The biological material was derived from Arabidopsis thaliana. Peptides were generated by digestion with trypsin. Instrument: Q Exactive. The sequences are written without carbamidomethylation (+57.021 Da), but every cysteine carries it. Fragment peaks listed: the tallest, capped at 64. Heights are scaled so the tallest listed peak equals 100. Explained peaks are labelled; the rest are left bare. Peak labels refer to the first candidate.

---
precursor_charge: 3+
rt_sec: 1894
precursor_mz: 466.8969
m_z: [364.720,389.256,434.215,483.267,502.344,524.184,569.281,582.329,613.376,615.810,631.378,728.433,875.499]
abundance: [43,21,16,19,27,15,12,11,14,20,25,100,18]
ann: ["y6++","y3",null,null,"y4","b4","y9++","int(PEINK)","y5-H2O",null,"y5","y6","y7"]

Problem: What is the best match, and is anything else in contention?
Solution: NFM(+15.99)DFPEINKK
Estimated confidence: very high, 99%